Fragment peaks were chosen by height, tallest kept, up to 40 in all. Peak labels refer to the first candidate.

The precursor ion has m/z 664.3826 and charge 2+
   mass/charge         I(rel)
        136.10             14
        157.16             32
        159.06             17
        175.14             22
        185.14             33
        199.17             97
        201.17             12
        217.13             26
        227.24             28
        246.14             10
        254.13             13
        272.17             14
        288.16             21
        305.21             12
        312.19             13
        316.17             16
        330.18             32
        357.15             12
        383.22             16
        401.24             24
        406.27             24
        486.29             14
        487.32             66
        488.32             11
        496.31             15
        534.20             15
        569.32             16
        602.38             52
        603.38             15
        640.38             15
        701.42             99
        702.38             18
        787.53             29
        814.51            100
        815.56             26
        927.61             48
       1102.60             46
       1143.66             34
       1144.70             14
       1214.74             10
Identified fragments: 175.14 = y1, 246.14 = y2, 487.32 = y4, 602.38 = y5, 701.42 = y6, 814.51 = y7, 927.61 = y8, 1143.66 = y10, 1214.74 = y11, 185.14 = b2, 272.17 = b3, 401.24 = b4, 357.15 = y3-NH3, 254.13 = b3-H2O, 383.22 = b4-H2O, 496.31 = b5-H2O, 157.16 = a2, 486.29 = a5, 488.32 = y4 13C, 603.38 = y5 13C, 702.38 = y6 13C, 815.56 = y7 13C, 1144.70 = y10 13C
Assignment: LASELLVDLQAR, 0.99
Modifications: none
Calculated monoisotopic mass: 1326.7507 Da
Explained intensity: 62%
Cleavages seen: 10 of 11
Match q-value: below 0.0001
From protein: NifS-like class-V aminotransferase, probable cysteine desulfurase (MSMEI_1207, I7FFP2)
Organism: Mycolicibacterium smegmatis
Neutral mass: 1326.751 Da

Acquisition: Sample from Mycolicibacterium smegmatis. Sample conditions: material: whole cells; medium: Middlebrook 7H9; time: mid-exponential phase (OD600 0.8); genotype: wild type. Enzyme: trypsin. Data were collected on Orbitrap Fusion. MS2 resolution: low (0.5 m/z tolerance).